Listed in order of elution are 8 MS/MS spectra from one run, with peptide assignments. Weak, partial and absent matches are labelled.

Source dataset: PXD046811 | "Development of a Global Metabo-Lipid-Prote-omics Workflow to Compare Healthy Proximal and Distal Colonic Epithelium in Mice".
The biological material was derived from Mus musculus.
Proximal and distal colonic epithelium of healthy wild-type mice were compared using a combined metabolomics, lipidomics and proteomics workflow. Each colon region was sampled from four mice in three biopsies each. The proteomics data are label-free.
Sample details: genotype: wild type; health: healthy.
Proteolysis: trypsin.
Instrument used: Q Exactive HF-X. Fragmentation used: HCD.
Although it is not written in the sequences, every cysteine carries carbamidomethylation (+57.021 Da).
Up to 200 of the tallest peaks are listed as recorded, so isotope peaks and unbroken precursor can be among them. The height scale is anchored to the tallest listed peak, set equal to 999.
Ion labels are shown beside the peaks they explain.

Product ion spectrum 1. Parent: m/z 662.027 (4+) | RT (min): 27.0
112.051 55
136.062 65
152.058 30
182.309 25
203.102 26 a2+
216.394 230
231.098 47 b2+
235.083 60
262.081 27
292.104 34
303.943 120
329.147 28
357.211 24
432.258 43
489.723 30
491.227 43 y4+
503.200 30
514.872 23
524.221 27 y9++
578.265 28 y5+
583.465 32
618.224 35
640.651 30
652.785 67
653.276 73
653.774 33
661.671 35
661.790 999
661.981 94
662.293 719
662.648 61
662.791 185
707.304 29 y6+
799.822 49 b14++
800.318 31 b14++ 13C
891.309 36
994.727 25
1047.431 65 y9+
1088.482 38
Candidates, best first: {"TEDEGKVQHN[+0.9840]GNCQPNEESPCSK": "low, 45%", "TEDEGKVQHNGN[+0.9840]CQPNEESPCSK": "very low, 10%"}

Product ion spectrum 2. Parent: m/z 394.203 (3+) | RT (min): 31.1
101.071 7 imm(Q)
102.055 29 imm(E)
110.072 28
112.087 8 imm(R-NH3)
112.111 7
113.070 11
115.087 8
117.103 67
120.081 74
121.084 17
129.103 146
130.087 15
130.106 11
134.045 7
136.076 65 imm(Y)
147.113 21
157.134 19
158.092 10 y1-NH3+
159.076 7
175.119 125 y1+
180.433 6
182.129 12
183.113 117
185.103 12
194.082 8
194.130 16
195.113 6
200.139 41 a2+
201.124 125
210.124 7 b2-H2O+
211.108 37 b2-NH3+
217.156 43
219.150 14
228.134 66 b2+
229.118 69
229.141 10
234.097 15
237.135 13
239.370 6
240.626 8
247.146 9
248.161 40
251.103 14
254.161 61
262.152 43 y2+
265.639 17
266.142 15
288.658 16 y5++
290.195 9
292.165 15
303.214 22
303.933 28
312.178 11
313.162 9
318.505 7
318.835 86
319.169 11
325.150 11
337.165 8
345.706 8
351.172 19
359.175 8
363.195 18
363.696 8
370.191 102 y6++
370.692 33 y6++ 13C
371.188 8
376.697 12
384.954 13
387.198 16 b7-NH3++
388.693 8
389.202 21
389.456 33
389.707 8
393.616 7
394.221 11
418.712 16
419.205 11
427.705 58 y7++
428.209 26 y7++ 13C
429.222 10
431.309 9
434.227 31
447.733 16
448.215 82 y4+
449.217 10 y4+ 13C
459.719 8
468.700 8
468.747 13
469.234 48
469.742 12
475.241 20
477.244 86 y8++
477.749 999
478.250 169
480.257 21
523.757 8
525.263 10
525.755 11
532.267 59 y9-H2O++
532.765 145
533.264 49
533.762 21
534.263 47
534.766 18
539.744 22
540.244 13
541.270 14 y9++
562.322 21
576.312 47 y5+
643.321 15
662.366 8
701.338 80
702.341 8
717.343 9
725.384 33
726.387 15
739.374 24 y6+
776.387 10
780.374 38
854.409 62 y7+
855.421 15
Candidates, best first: {"VQVN[+0.9840]YKGESR": "very high, 99%"}

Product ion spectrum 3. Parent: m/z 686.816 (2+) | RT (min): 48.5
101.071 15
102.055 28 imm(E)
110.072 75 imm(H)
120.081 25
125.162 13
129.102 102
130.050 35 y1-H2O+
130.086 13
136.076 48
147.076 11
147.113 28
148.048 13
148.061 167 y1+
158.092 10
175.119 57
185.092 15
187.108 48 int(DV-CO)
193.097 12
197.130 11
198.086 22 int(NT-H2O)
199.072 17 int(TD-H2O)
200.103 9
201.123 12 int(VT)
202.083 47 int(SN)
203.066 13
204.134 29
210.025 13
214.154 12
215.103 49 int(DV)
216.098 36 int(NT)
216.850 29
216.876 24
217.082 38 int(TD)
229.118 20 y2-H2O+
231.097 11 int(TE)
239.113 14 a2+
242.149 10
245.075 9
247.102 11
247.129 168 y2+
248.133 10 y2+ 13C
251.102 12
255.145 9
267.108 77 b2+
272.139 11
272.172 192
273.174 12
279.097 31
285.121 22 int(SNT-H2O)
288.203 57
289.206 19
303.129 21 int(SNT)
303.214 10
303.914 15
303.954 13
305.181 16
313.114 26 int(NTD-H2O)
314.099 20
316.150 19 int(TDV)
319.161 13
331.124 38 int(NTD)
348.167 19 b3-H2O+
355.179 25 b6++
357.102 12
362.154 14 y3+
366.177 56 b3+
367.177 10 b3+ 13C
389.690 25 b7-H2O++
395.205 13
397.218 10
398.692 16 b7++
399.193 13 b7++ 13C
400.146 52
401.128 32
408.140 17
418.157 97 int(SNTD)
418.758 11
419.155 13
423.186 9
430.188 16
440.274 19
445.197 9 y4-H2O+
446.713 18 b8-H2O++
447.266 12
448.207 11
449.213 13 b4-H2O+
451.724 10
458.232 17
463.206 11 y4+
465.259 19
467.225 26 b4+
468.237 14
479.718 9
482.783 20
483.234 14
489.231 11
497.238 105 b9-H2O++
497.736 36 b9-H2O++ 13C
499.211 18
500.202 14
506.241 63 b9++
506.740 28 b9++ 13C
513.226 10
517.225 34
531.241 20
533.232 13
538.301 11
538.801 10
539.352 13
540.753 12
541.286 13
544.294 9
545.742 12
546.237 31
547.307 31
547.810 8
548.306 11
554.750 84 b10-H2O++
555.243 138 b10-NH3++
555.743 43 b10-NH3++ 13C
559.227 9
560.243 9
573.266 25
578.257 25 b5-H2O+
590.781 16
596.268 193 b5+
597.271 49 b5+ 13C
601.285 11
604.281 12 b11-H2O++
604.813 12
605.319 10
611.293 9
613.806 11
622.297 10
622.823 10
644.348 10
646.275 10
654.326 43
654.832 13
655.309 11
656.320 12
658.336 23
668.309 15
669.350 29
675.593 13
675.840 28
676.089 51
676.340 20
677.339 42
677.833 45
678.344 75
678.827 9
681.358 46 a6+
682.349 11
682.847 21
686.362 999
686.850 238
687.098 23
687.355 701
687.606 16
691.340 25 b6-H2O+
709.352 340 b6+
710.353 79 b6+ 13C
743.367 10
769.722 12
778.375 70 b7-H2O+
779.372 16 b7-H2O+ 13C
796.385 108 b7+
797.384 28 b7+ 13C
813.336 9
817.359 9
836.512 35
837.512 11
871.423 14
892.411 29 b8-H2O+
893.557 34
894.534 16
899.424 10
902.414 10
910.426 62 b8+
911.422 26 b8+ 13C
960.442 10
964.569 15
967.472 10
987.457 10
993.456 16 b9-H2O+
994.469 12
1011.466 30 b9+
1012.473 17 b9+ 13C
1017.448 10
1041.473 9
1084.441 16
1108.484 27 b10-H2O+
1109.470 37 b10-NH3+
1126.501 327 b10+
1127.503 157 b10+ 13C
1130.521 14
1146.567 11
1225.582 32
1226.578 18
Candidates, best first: {"HEVTEISNTDVE": "very high, 99%"}
Cleavage: one end was not made by the enzyme

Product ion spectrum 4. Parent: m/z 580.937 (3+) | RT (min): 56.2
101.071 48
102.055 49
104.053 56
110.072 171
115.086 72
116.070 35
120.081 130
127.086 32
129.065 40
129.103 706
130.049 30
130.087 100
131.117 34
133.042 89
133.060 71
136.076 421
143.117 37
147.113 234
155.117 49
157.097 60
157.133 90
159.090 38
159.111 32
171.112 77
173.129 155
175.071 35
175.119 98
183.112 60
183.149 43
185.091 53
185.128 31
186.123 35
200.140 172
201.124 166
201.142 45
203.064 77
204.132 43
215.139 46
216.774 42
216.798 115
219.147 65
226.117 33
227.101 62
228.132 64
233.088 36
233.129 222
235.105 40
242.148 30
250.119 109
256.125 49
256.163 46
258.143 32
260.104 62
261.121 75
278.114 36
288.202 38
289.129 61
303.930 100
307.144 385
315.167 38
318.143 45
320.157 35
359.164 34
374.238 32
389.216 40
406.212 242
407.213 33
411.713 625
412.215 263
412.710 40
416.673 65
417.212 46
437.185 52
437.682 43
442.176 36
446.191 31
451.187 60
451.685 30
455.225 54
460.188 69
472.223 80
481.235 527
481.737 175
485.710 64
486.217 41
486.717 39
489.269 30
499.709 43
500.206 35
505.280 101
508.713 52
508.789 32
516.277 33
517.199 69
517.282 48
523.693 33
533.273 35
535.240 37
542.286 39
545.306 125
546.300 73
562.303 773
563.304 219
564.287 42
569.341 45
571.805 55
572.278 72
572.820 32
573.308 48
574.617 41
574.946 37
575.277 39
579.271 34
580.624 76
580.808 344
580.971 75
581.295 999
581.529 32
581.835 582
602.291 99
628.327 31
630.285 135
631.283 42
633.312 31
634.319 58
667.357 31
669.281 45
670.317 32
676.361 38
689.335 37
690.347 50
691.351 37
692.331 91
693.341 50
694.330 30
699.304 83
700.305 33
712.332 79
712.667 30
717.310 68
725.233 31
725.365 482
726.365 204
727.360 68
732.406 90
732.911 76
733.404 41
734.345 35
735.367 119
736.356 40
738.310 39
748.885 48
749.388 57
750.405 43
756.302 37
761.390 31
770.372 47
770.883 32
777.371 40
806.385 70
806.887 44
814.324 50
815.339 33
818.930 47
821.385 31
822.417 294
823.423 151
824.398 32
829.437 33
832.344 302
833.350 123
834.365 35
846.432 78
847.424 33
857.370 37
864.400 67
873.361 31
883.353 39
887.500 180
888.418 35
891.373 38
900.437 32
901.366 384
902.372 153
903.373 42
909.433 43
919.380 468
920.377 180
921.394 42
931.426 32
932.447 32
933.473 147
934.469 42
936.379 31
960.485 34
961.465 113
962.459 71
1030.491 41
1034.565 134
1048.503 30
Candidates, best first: not identified

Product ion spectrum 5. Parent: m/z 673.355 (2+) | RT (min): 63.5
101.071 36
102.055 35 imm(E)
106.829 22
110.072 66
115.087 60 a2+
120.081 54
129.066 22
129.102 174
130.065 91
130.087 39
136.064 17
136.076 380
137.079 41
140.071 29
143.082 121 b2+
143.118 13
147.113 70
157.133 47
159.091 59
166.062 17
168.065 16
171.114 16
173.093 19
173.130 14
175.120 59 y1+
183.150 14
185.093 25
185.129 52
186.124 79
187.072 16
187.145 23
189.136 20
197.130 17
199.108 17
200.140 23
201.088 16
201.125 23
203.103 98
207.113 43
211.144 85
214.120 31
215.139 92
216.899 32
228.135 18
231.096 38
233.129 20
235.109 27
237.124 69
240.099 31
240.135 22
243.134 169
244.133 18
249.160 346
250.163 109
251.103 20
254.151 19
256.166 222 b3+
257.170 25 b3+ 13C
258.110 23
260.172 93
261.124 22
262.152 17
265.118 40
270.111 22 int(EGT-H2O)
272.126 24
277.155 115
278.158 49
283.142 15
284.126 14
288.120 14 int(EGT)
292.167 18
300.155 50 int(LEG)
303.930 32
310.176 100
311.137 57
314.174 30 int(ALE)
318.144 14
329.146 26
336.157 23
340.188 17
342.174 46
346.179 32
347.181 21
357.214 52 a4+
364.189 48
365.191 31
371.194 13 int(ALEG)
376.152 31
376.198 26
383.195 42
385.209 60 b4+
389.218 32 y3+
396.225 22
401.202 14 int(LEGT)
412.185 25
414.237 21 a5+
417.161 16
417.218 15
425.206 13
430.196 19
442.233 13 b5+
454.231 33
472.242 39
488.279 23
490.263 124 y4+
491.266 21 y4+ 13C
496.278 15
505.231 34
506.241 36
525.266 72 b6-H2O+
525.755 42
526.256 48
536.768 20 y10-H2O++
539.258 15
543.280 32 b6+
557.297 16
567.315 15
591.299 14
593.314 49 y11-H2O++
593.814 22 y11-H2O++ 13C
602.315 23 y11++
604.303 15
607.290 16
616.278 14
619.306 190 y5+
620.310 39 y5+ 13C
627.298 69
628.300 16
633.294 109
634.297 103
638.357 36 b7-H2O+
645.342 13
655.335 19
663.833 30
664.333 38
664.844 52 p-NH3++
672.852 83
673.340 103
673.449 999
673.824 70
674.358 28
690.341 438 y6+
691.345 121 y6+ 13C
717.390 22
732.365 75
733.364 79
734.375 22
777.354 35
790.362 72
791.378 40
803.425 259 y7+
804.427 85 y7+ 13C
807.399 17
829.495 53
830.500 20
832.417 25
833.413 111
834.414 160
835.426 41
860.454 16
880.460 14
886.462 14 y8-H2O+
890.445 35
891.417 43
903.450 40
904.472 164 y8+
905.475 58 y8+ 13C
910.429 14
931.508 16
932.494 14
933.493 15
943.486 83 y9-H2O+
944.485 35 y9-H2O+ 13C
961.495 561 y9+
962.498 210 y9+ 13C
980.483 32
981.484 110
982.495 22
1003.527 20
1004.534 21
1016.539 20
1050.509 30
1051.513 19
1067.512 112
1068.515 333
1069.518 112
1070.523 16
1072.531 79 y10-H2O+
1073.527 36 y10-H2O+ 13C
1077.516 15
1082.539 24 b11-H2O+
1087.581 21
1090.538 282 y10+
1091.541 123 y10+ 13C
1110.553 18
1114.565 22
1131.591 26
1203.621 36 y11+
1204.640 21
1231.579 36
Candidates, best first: {"AALEGTLAETE[+14.0157]AR": "moderate, 65%", "AALEGTLAETEAR[+14.0157]": "very low, 15%"}

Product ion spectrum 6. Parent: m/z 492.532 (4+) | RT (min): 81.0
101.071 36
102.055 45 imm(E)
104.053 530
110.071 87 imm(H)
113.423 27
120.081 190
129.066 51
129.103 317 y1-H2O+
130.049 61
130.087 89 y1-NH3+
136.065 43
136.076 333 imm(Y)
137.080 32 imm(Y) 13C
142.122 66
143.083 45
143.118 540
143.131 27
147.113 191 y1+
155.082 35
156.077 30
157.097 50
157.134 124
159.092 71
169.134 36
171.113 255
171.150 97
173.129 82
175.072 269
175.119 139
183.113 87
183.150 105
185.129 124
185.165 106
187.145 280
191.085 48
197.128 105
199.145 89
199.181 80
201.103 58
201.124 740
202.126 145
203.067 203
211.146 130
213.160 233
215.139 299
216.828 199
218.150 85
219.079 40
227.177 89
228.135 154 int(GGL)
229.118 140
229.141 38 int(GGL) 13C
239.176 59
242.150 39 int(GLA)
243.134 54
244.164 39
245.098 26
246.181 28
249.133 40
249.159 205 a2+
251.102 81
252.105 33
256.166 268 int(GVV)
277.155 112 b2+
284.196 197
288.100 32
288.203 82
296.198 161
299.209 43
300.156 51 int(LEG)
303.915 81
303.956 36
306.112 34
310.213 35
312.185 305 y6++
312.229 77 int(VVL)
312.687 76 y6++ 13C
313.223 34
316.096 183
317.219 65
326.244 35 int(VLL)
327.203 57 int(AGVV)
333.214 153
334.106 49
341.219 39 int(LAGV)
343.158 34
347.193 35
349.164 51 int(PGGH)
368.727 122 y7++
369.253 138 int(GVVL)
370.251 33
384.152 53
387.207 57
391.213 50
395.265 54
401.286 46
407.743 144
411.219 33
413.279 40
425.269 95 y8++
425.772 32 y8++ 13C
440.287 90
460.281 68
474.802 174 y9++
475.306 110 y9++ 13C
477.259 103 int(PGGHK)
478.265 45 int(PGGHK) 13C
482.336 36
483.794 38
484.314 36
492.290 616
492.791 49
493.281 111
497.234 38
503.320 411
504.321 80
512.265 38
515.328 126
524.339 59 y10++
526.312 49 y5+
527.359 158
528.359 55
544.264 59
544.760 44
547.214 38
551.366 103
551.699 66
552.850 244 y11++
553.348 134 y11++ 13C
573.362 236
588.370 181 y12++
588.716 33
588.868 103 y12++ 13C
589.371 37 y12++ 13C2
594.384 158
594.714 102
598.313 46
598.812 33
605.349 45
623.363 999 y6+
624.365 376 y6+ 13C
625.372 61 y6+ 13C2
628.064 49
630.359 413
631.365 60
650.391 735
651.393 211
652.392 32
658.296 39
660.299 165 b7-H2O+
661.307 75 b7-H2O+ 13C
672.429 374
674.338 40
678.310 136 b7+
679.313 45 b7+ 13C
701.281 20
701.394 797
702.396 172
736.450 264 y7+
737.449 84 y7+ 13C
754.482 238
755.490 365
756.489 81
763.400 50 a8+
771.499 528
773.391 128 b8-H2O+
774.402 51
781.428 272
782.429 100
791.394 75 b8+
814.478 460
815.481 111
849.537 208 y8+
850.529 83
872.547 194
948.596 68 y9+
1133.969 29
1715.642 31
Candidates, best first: {"YLEGTGGLAGVVLLPGGHKK with an M+1 precursor": "very high, 99%"}

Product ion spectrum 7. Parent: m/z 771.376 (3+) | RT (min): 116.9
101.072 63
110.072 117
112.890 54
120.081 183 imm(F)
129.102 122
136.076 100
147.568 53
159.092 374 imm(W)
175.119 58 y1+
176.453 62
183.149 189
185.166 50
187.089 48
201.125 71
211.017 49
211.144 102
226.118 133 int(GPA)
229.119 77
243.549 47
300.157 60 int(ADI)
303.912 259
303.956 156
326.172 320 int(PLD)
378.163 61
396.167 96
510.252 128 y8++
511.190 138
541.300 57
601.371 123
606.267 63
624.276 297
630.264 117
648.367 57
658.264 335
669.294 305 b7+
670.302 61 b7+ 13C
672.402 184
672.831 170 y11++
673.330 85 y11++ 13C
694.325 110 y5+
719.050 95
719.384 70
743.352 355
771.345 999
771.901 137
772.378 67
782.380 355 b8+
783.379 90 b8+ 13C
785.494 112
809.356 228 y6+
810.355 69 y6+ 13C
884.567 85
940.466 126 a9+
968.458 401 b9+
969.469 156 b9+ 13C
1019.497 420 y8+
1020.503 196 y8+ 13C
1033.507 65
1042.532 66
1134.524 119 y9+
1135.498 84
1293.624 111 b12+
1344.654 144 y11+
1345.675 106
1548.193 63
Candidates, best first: {"DRGGPADIWPLDPLN[+0.9840]GEWFR": "high, 90%"}

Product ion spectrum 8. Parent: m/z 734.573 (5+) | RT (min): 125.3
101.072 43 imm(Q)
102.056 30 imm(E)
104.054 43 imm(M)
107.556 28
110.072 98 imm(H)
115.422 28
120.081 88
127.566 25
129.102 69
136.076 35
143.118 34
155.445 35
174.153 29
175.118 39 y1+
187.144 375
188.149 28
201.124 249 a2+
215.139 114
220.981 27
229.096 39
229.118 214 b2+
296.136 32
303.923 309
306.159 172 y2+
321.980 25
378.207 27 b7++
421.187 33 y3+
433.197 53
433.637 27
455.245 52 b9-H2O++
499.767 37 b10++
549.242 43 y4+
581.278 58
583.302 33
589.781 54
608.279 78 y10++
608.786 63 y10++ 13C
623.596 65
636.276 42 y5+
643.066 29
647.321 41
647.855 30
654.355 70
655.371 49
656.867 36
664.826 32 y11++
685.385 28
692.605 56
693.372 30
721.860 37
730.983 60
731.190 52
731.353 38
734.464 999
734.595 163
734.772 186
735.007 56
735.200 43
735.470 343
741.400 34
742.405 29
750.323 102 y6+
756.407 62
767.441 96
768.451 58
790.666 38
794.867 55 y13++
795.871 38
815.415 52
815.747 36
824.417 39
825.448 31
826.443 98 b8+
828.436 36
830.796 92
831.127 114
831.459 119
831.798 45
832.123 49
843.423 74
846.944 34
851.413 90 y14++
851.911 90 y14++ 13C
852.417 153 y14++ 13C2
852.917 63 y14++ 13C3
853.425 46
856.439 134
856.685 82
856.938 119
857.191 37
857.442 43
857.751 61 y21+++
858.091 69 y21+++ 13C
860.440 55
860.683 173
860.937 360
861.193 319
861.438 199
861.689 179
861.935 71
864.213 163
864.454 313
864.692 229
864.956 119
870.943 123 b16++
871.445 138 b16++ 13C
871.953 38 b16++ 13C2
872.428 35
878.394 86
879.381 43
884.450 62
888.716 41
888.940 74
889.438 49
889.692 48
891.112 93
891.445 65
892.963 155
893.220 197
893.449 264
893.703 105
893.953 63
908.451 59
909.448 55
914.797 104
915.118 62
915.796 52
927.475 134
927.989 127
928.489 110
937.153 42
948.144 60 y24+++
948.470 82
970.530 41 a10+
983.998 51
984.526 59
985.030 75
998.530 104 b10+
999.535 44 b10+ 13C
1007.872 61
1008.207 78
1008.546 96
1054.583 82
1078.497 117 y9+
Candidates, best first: {"VEALRDAATAVEQEKEILLEMIHSIQNSQDMR with an M+1 precursor": "moderate, 75%"}